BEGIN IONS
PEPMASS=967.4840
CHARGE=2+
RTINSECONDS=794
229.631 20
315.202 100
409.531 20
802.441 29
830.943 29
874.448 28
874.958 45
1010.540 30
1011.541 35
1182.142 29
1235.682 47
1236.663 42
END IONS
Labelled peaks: 315.202 (y3), 802.441 (y16 2+), 830.943 (y17 2+), 874.448 (y18 2+), 874.958 (y18 2+ 13C), 1010.540 (y10), 1011.541 (y10 13C), 1235.682 (y12)
Sequence: ADSGPAEAPKPAPSQSQPAK (confidence 90%)
Calculated monoisotopic mass: 1932.9541 Da
Error: -0.3 ppm
Intensity explained: 76%
Backbone bonds with an ion: 6 of 19
Source protein: Phage tail protein (Pden_1996, A1B3J4)
Order taken from the database: A1-D2, P5-A8, P9-K10, P11-Q17, P18-K20

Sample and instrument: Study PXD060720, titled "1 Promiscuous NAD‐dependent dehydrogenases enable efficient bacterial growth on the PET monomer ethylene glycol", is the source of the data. The specimen is from Paracoccus denitrificans SD1. Sample conditions: material: cells. Protease used: trypsin. Setup: Orbitrap Exploris 480, HCD.